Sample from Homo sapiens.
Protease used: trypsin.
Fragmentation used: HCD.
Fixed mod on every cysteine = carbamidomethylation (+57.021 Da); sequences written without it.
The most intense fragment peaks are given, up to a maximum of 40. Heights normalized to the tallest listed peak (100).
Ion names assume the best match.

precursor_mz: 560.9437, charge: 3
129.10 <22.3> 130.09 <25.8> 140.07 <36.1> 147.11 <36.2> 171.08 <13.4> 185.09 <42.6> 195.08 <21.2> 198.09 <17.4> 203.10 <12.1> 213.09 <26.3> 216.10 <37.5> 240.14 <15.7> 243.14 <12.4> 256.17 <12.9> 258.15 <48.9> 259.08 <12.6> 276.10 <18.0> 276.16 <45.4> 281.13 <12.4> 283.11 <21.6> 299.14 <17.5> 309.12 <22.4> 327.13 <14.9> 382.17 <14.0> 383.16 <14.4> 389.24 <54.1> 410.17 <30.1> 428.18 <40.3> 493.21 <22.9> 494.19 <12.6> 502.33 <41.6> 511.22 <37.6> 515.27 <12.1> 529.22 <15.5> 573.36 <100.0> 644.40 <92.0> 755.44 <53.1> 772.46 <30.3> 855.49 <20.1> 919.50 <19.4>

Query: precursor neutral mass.
1679.809 Da, obtained as 3 × (m/z − 1.00728).

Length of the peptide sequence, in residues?
Residues: 15.

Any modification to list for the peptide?
Yes, record oxidation on M8.

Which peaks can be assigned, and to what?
[(147.11, "y1"), (276.16, "y2"), (389.24, "y3"), (502.33, "y4"), (573.36, "y5"), (644.40, "y6"), (772.46, "y7"), (919.50, "y8"), (129.10, "y1-H2O"), (130.09, "y1-NH3"), (258.15, "y2-H2O"), (755.44, "y7-NH3"), (855.49, "y8-CH4SO"), (515.27, "y9-H2O²⁺"), (213.09, "b2-H2O"), (327.13, "b3-H2O"), (428.18, "b4-H2O"), (529.22, "b5-H2O"), (203.10, "a2"), (198.09, "int. TN-H2O"), (216.10, "int. TN"), (243.14, "int. LE"), (256.17, "int. AAL"), (276.10, "int. QM[Oxidation]")]

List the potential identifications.
ETNTTSQM[Oxidation]QAALLEK
Certainty: 99%

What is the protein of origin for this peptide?
EMILIN-1 (EMILIN1, Q9Y6C2), residues 764 to 778.

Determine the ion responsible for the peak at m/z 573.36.
Ion: y5. m/z: 573.36. Corresponds to the last 5 residues (ALLEK), charge 1+.